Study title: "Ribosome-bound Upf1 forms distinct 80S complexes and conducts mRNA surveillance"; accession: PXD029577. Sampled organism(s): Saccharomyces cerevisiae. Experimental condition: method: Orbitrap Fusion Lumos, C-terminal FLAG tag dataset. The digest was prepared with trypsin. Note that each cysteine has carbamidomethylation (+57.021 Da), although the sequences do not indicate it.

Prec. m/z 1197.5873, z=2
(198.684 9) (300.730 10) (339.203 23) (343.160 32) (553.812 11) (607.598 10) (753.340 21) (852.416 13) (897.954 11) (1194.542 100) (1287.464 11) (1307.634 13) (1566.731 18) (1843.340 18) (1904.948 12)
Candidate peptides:
  VDQFPLQSTALPNMVNFESEK (confidence 90%)
Calculated monoisotopic mass: 2393.1573 Da; Precursor error: +1.1 ppm; Share of listed intensity explained: 74%; Bonds covered: 7 of 20; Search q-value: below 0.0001; From protein: Tyrosine-protein phosphatase YVH1 (YVH1, Q02256); Protein's organism: Saccharomyces cerevisiae; Residues whose order the peaks leave open: V1-Q3, P5-Q7, S8-A10, P12-M14, N16-K21
Fragment annotation: 753.34 -> y6; 852.42 -> y7; 1194.54 -> y10; 1307.63 -> y11; 1566.73 -> y14; 1904.95 -> y17; 343.16 -> b3; 339.20 -> internal-PLQ